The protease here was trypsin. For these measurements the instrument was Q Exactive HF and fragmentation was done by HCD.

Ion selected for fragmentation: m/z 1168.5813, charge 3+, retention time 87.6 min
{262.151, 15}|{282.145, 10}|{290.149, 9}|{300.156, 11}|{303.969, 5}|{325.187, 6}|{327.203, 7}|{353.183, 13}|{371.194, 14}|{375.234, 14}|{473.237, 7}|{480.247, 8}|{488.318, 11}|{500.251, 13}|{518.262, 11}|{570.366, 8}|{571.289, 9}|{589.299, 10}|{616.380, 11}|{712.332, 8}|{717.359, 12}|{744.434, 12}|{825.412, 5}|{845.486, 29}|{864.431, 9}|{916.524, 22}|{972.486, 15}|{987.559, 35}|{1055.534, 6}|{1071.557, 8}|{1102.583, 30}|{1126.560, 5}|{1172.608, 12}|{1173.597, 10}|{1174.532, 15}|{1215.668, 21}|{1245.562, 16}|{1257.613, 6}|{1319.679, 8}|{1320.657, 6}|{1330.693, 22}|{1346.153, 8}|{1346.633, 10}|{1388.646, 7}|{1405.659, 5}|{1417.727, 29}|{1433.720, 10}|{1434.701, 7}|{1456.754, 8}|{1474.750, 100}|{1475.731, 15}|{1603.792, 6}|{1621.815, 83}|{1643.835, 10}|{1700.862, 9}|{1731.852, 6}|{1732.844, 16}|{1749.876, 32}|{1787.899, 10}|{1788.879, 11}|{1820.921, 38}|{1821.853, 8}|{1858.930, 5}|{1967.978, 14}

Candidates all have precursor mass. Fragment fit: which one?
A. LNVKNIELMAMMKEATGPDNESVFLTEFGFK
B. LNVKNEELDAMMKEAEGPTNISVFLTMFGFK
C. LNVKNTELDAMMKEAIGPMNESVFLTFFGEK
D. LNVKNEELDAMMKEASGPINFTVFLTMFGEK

Best fit: D
For the b and y ions, the match counts are 2 for A, 7 for B, 4 for C and 18 for D.

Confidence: 0.99
Marked peaks: 480.247 y(4)+, 712.332 y(6)+, 825.412 y(7)+, 972.486 y(8)+, 1071.557 y(9)+, 1172.608 y(10)+, 1319.679 y(11)+, 1433.720 y(12)+, 717.359 y(12)++, 1643.835 y(14)+, 1700.862 y(15)+, 1787.899 y(16)+, 1858.930 y(17)+, 327.203 b(3)+, 1055.534 b(9)+, 1126.560 b(10)+, 1257.613 b(11)+, 1388.646 b(12)+